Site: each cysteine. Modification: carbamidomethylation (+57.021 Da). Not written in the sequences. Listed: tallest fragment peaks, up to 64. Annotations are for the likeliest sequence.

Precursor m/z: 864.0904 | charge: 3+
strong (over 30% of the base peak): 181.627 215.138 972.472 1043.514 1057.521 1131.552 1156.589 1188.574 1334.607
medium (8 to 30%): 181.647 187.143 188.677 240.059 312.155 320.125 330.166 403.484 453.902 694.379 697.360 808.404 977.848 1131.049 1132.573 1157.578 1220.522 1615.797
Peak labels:
694.379  y6
1043.514  y9 +PHD
1156.589  y10 +I
972.472  y16^2+
1057.521  y18^2+ +GI
1131.049  y19^2+ +F
1188.574  y20^2+ +D
215.138  b2 +LT
330.166  b3 +D
312.155  b3-H2O
187.143  a2
320.125  internal DFG
1131.552  y19^2+ isotope
Putative peptide: LTDFGISDWYHVIPHDYTSPVK
Assignment confidence: 90%
Precursor error: -1.8 ppm
Backbone bonds with an ion: 7 of 21
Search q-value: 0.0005
Neutral mass: 2589.249 Da
Residues whose order the peaks leave open: L1-T2, G5-I6, S7-V12, P14-D16, Y17-K22

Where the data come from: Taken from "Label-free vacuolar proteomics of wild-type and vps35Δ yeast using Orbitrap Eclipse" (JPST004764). Organism: Saccharomyces cerevisiae. Sample conditions: strain: BY4741; material: isolated vacuoles; genotype: wild type; time: stationary phase. The protease here was trypsin. Mass spectrometer: Orbitrap Eclipse. Fragmentation method: HCD.